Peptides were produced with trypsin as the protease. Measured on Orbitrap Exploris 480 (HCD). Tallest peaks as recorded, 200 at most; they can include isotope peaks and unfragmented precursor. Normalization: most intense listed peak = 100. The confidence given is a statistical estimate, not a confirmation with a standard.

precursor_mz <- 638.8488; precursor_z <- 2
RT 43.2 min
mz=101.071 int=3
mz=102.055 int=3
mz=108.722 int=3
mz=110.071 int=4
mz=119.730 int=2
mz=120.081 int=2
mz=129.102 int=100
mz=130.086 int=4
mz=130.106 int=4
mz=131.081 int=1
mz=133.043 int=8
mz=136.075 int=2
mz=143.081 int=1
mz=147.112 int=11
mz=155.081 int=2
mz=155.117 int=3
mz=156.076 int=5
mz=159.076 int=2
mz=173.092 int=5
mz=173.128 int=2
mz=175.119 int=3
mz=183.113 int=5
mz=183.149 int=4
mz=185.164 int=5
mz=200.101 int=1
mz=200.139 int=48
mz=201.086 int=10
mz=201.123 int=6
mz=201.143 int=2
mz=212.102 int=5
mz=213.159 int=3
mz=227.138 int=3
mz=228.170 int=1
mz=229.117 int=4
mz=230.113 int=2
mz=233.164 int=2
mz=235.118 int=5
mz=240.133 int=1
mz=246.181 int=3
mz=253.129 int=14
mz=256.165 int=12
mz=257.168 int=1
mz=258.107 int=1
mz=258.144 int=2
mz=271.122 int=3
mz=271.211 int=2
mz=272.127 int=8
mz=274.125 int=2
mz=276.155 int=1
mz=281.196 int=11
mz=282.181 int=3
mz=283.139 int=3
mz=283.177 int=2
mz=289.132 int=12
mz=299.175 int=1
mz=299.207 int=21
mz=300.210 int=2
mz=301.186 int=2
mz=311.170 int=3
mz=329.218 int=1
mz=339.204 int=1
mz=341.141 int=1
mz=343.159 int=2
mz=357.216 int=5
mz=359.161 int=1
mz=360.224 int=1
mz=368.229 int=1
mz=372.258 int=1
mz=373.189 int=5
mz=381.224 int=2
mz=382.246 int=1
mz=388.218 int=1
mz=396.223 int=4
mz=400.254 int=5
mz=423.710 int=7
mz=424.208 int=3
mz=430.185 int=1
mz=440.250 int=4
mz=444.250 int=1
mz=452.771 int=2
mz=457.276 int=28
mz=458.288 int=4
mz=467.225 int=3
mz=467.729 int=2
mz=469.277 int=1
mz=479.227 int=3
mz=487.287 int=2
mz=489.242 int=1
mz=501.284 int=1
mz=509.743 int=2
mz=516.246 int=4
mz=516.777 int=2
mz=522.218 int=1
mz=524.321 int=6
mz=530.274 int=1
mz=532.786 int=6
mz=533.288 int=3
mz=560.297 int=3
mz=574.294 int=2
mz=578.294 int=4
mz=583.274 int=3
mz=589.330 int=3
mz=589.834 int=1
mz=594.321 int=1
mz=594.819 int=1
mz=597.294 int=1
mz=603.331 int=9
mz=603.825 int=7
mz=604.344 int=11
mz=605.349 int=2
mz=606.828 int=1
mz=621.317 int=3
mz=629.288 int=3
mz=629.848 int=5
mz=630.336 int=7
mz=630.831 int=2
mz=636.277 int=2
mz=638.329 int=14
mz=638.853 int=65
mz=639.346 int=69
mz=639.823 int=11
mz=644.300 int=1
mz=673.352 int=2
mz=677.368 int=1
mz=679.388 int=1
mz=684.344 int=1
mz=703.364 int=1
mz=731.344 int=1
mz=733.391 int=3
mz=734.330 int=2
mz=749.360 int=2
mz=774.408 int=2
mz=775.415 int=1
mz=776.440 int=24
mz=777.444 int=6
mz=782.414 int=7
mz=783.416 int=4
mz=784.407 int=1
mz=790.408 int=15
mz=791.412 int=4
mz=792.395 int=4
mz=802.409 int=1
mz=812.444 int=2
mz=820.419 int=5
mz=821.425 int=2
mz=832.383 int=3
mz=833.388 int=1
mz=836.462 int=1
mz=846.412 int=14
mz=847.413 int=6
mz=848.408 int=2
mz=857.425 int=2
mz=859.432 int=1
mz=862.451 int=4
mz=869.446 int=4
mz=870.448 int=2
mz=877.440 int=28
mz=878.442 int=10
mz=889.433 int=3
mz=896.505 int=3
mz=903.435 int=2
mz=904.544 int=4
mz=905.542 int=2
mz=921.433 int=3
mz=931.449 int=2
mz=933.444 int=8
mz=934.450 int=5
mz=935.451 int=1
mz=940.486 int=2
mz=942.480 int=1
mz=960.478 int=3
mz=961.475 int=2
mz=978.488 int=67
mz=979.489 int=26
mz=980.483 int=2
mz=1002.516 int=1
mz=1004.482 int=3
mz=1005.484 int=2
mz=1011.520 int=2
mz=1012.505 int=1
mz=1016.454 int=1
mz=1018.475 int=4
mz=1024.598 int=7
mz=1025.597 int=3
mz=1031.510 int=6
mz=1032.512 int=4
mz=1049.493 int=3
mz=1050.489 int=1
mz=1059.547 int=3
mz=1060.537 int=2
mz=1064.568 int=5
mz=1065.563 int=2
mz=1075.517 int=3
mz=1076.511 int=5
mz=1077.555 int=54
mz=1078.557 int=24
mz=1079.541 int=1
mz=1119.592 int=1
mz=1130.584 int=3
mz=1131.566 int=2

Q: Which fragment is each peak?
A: [(102.06, "E immonium"), (120.08, "F immonium"), (129.10, "y1-H2O+"), (130.09, "y1-NH3+"), (130.11, "y1-H2O+ isotope"), (147.11, "y1+"), (173.13, "int(VT-CO)"), (183.11, "b2-NH3+"), (200.14, "b2+"), (201.12, "int(VT)"), (201.14, "b2+ isotope"), (212.10, "int(PN)"), (228.17, "y2-H2O+"), (246.18, "y2+"), (271.21, "a3+"), (281.20, "b3-H2O+"), (282.18, "b3-NH3+"), (299.21, "b3+"), (300.21, "b3+ isotope"), (311.17, "int(PNV)"), (329.22, "int(KVT)"), (360.22, "y3+"), (372.26, "a4+"), (382.25, "b4-H2O+"), (400.25, "b4+"), (440.25, "y4-NH3+"), (457.28, "y4+"), (469.28, "b5-H2O+"), (487.29, "b5+"), (530.27, "y10-H2O++"), (594.32, "y11-H2O++"), (594.82, "y11-H2O++ isotope"), (603.33, "y11++"), (604.34, "y5+"), (605.35, "y5+ isotope"), (629.85, "precursor-H2O++"), (630.34, "precursor-NH3++"), (673.35, "b7+"), (733.39, "y6+"), (790.41, "y7+"), (791.41, "y7+ isotope"), (802.41, "b8-H2O+"), (820.42, "b8+"), (821.43, "b8+ isotope"), (859.43, "y8-H2O+"), (877.44, "y8+"), (878.44, "y8+ isotope"), (960.48, "y9-H2O+"), (961.48, "y9-H2O+ isotope"), (978.49, "y9+"), (979.49, "y9+ isotope"), (1031.51, "b10+"), (1032.51, "b10+ isotope"), (1059.55, "y10-H2O+"), (1060.54, "y10-NH3+"), (1077.56, "y10+"), (1078.56, "y10+ isotope"), (1130.58, "b11+")]

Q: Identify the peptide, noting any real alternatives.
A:
- AKVTSGEFPNVK (0.99)

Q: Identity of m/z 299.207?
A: Ion: b3+. m/z: 299.207. Corresponds to the first 3 residues (AKV), charge 1+.

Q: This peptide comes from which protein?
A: Universal stress protein UspE (BILFYP9_02972, A0A6N2VXF6, Bacteroides intestinalis), residues 166 to 177 (other genes whose proteins hold it: 1).

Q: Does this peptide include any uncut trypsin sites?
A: The missed-cleavage count is 1, with no cut after K2.

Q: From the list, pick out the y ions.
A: y1, y2, y3, y4, y5, y6, y7, y8, y9, y10 and y11.